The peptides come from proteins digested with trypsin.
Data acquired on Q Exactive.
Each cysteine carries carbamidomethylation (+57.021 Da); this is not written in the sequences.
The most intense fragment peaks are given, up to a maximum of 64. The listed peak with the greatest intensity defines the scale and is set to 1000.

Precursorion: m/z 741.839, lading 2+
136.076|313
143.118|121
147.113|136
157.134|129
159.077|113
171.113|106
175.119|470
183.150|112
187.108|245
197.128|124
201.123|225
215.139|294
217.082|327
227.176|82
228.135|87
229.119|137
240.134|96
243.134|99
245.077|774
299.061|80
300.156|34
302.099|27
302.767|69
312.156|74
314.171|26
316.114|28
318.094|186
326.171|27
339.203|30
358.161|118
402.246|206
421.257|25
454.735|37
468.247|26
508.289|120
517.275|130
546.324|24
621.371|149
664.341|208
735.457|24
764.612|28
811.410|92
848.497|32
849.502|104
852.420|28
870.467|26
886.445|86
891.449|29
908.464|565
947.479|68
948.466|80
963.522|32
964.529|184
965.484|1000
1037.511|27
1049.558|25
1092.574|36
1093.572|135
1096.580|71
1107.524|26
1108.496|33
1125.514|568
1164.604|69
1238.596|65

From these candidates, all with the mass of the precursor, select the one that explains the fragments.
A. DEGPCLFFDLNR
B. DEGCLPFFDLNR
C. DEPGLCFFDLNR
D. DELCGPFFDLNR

The peptide is DELCGPFFDLNR (D). Ion types: b and y; matched: 8 for A, 10 for B, 7 for C and 12 for D.

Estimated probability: 99%
Peak labels:
965.484 y8
245.077 b2
1125.514 y9
908.464 y7
175.119 y1
217.082 a2
215.139 int. EL-CO
201.123 int. DL-CO
664.341 y5
402.246 y3
229.119 int. DL
517.275 y4
358.161 b3
243.134 int. EL
811.410 y6
228.135 int. LN
948.466 y8-NH3
947.479 y8-H2O
1238.596 y10
454.735 y7^2
1108.496 y9-NH3